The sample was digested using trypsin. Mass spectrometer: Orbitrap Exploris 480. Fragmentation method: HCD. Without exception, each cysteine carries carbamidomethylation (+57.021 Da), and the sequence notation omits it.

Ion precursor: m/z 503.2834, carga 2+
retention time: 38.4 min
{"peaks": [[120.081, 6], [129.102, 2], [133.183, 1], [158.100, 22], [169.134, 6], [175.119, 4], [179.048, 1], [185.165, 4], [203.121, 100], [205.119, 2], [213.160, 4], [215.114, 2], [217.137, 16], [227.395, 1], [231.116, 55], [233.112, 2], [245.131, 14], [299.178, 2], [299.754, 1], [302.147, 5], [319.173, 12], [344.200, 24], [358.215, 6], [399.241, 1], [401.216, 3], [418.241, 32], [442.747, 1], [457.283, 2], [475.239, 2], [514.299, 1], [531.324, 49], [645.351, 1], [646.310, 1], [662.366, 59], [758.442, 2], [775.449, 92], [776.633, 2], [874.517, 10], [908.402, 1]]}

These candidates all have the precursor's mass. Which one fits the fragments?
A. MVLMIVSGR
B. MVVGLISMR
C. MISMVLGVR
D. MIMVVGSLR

A, i.e. MVLMIVSGR.

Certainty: high, 99%
Fragment assignments:
y1: 175.12
VL-CO internal: 185.17
a2: 203.12
VL internal: 213.16
y2-NH3: 215.11
LM-CO internal: 217.14
b2: 231.12
LM internal: 245.13
y3-NH3: 302.15
y3: 319.17
b3: 344.20
LMI internal: 358.22
y4-NH3: 401.22
y4: 418.24
VLMI internal: 457.28
b4: 475.24
y5-NH3: 514.30
y5: 531.32
y6: 662.37
y7: 775.45
y8: 874.52